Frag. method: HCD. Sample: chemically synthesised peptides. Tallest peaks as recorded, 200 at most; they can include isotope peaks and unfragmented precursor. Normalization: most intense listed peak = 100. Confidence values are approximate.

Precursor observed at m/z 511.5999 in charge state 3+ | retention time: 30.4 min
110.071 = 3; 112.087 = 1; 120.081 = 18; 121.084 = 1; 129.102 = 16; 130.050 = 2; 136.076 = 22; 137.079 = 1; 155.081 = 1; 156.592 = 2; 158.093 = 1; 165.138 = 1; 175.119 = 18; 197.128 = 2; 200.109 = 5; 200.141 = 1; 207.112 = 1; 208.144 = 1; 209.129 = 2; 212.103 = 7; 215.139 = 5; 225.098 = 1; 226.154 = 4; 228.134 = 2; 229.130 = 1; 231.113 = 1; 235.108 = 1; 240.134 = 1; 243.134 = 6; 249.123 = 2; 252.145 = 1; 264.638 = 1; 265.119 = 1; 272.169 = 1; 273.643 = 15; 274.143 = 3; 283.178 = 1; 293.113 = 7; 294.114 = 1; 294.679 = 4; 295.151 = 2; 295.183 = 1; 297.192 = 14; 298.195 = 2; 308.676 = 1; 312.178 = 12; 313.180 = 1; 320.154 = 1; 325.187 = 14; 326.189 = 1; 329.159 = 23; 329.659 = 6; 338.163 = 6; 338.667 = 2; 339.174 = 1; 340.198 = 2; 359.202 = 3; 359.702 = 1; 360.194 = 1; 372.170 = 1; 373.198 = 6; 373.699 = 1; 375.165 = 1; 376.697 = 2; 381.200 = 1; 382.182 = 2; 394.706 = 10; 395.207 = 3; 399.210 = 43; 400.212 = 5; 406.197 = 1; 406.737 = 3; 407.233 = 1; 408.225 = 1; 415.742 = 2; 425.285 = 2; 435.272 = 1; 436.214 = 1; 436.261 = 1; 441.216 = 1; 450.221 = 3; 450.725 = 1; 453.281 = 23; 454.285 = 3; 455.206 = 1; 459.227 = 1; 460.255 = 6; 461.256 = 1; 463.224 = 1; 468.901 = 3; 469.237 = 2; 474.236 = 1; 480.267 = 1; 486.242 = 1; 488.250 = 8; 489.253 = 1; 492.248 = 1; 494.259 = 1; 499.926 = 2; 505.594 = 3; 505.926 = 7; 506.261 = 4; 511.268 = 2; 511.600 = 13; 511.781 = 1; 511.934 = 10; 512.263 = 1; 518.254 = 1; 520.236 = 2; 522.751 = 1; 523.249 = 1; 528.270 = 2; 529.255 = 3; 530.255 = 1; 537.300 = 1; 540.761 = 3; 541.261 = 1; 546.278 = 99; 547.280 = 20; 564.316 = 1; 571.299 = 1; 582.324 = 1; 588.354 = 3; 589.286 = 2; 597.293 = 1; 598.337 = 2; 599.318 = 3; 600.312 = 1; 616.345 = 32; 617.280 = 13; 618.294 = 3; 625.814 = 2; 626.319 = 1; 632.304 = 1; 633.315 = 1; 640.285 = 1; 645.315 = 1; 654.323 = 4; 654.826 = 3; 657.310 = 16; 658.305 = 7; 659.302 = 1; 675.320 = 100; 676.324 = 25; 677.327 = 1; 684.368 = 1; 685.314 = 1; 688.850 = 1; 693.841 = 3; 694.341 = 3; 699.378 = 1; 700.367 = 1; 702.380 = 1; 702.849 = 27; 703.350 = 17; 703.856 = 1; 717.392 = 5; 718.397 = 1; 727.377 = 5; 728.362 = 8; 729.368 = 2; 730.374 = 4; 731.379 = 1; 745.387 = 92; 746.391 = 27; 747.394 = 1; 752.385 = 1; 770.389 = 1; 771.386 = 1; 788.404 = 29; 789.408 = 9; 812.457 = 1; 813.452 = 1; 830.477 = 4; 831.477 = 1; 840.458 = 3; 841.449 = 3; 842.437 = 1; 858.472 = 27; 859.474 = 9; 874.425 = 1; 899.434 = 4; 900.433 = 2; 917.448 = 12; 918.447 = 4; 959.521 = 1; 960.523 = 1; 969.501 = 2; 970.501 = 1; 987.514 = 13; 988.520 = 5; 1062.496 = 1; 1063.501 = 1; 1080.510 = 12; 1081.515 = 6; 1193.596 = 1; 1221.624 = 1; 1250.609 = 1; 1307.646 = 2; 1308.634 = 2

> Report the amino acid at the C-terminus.
Arginine [R].

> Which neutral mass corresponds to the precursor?
Result 1531.778 Da; calc: (m/z − 1.00728) × 3.

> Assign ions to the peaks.
m/z 110.07: imm H
m/z 112.09: imm R-NH3
m/z 120.08: imm F
m/z 121.08: imm F isotope
m/z 136.08: imm Y
m/z 137.08: imm Y isotope
m/z 155.08: int PG
m/z 156.59: y(2)++
m/z 158.09: y(1)-NH3
m/z 175.12: y(1)
m/z 200.11: y(3)++
m/z 207.11: int FS-CO
m/z 208.14: b(2)-H2O
m/z 209.13: b(2)-NH3
m/z 212.10: int PGG
m/z 215.14: int EI-CO
m/z 225.10: int SH
m/z 226.15: b(2)
m/z 228.13: int GGI
m/z 235.11: int FS
m/z 243.13: int EI
m/z 264.64: y(4)-H2O++
m/z 265.12: int YE-CO
m/z 273.64: y(4)++
m/z 274.14: y(4)++ isotope
m/z 283.18: b(3)
m/z 293.11: int YE
m/z 294.11: int YE isotope
m/z 295.15: y(2)-NH3
m/z 308.68: b(6)++
m/z 312.18: y(2)
m/z 313.18: y(2) isotope
m/z 325.19: int PGGI
m/z 326.19: int PGGI isotope
m/z 329.16: y(5)-H2O++
m/z 329.66: y(5)-H2O++ isotope
m/z 338.16: y(5)++
m/z 338.67: y(5)++ isotope
m/z 340.20: b(4)
m/z 373.20: b(7)++
m/z 373.70: b(7)++ isotope
m/z 381.20: y(3)-H2O
m/z 382.18: y(3)-NH3
m/z 394.71: y(6)++
m/z 395.21: y(6)++ isotope
m/z 399.21: y(3)
m/z 400.21: y(3) isotope
m/z 406.20: int IYE
m/z 425.29: a(5)
m/z 435.27: b(5)-H2O
m/z 450.22: y(7)-H2O++
m/z 450.73: y(7)-H2O++ isotope
m/z 453.28: b(5)
m/z 454.29: b(5) isotope
m/z 459.23: y(7)++
m/z 468.90: y(12)+++
m/z 469.24: y(12)+++ isotope
m/z 488.25: int PGGIY
m/z 489.25: int PGGIY isotope
m/z 494.26: b(9)++
m/z 505.59: prec-H2O+++
m/z 505.93: prec-NH3+++
m/z 506.26: prec-NH3+++ isotope
m/z 511.60: prec+++
m/z 511.93: prec+++ isotope
m/z 528.27: y(4)-H2O
m/z 529.26: y(4)-NH3
m/z 530.26: y(4)-NH3 isotope
m/z 540.76: y(8)++
m/z 541.26: y(8)++ isotope
m/z 546.28: y(4)
m/z 547.28: y(4) isotope
m/z 588.35: a(6)
m/z 598.34: b(6)-H2O
m/z 599.32: b(6)-NH3
m/z 616.35: b(6)
m/z 625.81: y(10)++
m/z 626.32: y(10)++ isotope
m/z 645.32: y(11)-H2O++
m/z 654.32: y(11)++
m/z 654.83: y(11)++ isotope
m/z 657.31: y(5)-H2O
m/z 675.32: y(5)
m/z 676.32: y(5) isotope
m/z 677.33: y(5) 2nd isotope
m/z 693.84: y(12)-H2O++
m/z 694.34: y(12)-H2O++ isotope
m/z 702.85: y(12)++
m/z 703.35: y(12)++ isotope
m/z 703.86: y(12)++ 2nd isotope
m/z 717.39: a(7)
m/z 718.40: a(7) isotope
m/z 727.38: b(7)-H2O
m/z 728.36: b(7)-NH3
m/z 729.37: b(7)-NH3 isotope
m/z 745.39: b(7)
m/z 746.39: b(7) isotope
m/z 747.39: b(7) 2nd isotope
m/z 770.39: y(6)-H2O
m/z 788.40: y(6)
m/z 789.41: y(6) isotope
m/z 830.48: a(8)
m/z 831.48: a(8) isotope
m/z 840.46: b(8)-H2O
m/z 841.45: b(8)-NH3
m/z 858.47: b(8)
m/z 859.47: b(8) isotope
m/z 899.43: y(7)-H2O
m/z 900.43: y(7)-H2O isotope
m/z 917.45: y(7)
m/z 918.45: y(7) isotope
m/z 959.52: a(9)
m/z 960.52: a(9) isotope
m/z 969.50: b(9)-H2O
m/z 970.50: b(9)-H2O isotope
m/z 987.51: b(9)
m/z 988.52: b(9) isotope
m/z 1062.50: y(8)-H2O
m/z 1063.50: y(8)-H2O isotope
m/z 1080.51: y(8)
m/z 1081.52: y(8) isotope
m/z 1193.60: y(9)
m/z 1221.62: b(11)
m/z 1250.61: y(10)
m/z 1307.65: y(11)

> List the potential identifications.
KPGGIYEIEFSHR - secure